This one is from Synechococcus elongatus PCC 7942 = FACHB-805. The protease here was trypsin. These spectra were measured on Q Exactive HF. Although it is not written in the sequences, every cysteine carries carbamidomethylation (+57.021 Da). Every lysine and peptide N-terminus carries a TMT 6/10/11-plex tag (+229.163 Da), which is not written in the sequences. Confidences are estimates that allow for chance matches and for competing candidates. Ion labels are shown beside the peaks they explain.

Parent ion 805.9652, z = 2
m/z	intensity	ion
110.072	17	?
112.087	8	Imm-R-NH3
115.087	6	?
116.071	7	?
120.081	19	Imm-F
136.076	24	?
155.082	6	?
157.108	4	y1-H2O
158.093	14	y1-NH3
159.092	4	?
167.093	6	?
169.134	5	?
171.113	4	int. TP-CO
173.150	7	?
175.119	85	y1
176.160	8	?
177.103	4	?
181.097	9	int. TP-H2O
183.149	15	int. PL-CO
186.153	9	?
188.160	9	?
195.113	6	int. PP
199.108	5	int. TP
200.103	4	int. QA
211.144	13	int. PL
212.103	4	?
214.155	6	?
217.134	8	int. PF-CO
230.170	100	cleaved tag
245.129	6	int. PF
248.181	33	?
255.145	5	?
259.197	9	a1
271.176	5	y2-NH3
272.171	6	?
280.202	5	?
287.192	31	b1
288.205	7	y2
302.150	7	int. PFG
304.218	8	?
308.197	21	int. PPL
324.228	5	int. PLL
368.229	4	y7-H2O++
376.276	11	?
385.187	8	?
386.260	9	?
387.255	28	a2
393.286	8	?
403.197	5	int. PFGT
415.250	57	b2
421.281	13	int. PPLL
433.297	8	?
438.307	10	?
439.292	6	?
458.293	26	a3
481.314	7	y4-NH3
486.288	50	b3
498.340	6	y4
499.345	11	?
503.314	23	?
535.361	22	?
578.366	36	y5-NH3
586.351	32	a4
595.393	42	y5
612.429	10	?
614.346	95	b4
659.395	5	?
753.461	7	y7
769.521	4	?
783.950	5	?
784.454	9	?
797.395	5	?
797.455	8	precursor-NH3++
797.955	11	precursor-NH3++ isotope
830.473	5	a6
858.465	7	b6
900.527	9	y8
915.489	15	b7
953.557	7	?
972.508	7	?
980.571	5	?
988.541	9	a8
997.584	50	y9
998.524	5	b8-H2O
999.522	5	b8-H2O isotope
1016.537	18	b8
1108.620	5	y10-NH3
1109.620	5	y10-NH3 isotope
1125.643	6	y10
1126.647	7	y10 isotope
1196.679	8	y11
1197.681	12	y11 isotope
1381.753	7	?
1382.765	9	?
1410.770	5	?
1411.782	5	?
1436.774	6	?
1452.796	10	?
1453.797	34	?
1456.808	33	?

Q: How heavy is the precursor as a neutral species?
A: 1609.916 Da, obtained as 2 × (m/z − 1.00728).

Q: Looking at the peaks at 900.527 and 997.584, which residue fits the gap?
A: Observed difference: 97.057. Matching residue: proline (P). Residue mass: 97.053.

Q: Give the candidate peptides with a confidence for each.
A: GQAQPFGTPPLLR [99%]

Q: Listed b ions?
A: b1, b2, b3, b4, b6, b7 and b8.